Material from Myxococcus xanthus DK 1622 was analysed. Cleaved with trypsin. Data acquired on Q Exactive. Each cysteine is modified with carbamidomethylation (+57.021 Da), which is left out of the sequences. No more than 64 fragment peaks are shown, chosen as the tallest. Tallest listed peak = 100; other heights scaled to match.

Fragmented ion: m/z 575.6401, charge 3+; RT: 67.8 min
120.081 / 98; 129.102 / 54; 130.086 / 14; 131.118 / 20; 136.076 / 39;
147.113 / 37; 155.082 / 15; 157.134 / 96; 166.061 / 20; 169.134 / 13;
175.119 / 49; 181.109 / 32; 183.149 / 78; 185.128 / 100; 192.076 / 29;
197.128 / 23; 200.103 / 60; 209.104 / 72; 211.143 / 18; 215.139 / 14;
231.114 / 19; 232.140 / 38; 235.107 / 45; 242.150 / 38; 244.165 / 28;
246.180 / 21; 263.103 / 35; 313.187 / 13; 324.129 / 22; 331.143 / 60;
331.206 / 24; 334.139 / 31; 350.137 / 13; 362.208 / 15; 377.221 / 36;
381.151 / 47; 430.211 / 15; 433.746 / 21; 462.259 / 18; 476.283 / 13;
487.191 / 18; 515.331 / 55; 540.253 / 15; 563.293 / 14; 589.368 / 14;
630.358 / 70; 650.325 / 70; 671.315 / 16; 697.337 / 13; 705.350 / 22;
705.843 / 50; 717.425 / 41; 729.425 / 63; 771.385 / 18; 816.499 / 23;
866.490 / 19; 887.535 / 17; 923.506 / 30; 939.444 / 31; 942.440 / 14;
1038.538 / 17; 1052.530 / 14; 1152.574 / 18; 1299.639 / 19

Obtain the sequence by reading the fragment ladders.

At charge 3+, a precursor m/z of 575.6401 gives a neutral mass of 1723.898 Da.

The y series is read from the C-terminus and starts from water plus a proton (19.018):
y1 175.119: +156.101 = R
y2 232.140: +57.021 = G
y3 331.206: +99.066 = V
y5 515.331: +184.125 = possibly A + L/I
y6 630.358: +115.027 = D
y7 729.425: +99.067 = V
y8 866.490: +137.065 = H
y9 923.506: +57.016 = G
y10 1038.538: +115.032 = D
y11 1152.574: +114.036 = N
y12 1299.639: +147.065 = F
MH+ - last y ion: 425.27 = an unassigned stretch

So far the sequence reads [425.27 Da]FNDGHVD[184.125 Da]VGR, with masses in place of the unread parts.

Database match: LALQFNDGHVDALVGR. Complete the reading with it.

Gap 425.27 -> LALQ (425.264)
Gap 184.125 -> AL (184.121)
Peptide mass: 1723.901 Da (calculated).

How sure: 0.99
Assigned peaks: 185.128 [b2], 120.081 [immonium F], 157.134 [a2], 630.358 [y6], 650.325 [y12^2+], 729.425 [y7], 515.331 [y5], 705.843 [y13-17^2+], 175.119 [y1], 242.150 [int LQ], 232.140 [y2], 923.506 [y9], 331.206 [y3], 705.350 [y13-18^2+], 433.746 [y8^2+], 866.490 [y8], 1299.639 [y12], 1152.574 [y11], 462.259 [y9^2+], 1038.538 [y10], 313.187 [int ALQ]